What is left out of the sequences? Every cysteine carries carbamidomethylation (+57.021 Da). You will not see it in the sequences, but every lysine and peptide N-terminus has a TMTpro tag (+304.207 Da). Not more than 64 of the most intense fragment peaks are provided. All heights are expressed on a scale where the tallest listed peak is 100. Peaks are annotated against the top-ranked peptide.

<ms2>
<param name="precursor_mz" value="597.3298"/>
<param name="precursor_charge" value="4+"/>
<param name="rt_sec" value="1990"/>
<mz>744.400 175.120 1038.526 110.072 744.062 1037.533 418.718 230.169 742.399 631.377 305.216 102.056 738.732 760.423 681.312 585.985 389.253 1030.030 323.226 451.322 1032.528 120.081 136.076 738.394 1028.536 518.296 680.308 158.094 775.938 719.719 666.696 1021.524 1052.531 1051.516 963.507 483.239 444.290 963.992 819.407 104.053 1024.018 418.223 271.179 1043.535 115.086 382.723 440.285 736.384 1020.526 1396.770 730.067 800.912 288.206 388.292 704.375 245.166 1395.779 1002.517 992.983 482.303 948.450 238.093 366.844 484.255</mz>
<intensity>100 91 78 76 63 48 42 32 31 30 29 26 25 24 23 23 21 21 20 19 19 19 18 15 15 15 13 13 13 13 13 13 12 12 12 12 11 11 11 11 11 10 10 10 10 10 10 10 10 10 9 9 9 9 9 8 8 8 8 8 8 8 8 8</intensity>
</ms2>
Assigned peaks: 175.120 -> y1 +R, 288.206 -> y2 +L, 389.253 -> y3 +T, 518.296 -> y4 +E, 631.377 -> y5 +L, 760.423 -> y6 +E, 775.938 -> y10(2+), 963.507 -> y13(2+) +MED, 418.718 -> b4(2+), 483.239 -> b5(2+) +E, 585.985 -> b9(3+), 666.696 -> b11(3+) +LE, 158.094 -> y1-17, 271.179 -> y2-17, 742.399 -> y6-18, 704.375 -> b3-17, 819.407 -> b4-17, 948.450 -> b5-17, 102.056 -> imm E, 104.053 -> imm M, 305.216 -> intact tag
ID: RMEDETQKELETLR
Confidence in the match: almost certain
PTMs: only the fixed ones
Elemental formula: C88[13C]14H174N24[15N]4O34S
Monoisotopic mass: 2385.2819 Da
Precursor mass error: +3.4 ppm
Share of listed intensity explained: 34%
Backbone bonds with an ion: 9 of 13
Protein's organism: Mus musculus
Stretches of unproven order: M2-D4, T6-K8

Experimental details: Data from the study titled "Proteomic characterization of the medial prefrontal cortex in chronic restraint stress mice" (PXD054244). The sample was taken from Mus musculus. Sample details: material: medial prefrontal cortex. Enzyme used for proteolysis: trypsin. Instrument: Orbitrap Fusion Lumos.